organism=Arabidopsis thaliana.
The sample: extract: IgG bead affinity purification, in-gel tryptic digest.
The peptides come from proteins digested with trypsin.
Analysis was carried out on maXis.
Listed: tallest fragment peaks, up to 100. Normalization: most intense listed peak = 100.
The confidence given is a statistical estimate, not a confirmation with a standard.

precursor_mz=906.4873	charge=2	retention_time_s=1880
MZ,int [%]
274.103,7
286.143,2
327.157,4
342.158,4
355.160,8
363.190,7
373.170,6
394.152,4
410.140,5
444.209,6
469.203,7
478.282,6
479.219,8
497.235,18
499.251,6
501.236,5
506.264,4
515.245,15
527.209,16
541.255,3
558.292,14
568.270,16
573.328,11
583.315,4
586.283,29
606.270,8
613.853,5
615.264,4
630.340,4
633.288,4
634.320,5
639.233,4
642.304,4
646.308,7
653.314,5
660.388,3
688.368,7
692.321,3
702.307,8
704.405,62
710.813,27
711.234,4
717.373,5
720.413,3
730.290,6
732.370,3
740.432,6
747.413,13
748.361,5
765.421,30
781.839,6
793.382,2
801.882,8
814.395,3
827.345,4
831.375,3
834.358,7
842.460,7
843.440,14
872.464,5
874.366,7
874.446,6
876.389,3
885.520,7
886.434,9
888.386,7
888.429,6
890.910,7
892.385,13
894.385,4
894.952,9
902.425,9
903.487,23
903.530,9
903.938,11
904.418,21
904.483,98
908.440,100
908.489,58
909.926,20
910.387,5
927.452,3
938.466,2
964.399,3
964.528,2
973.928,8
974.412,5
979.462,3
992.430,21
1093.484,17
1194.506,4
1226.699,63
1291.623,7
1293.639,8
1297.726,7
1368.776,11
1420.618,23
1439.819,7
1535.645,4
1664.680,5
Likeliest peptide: SADVAAAPVVTEKPITDK
Match confidence: highly likely, 90%
Other possibilities: none
Formula: C79H134N20O28
Calculated monoisotopic mass: 1810.9676 Da
Precursor error: -4.2 ppm
Matched intensity: 20%
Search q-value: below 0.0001
Precursor neutral mass: 1810.960 Da
Assigned peaks: 274.10 is b3+; 355.16 is b4-H2O+; 363.19 is y3+; 373.17 is b4+; 444.21 is b5+; 497.24 is b6-H2O+; 515.25 is b6+; 558.29 is a7+; 568.27 is b7-H2O+; 573.33 is y5+; 586.28 is b7+; 613.85 is y11++; 720.41 is y14++; 1226.70 is y11+; 1297.73 is y12+; 1368.78 is y13+; 1439.82 is y14+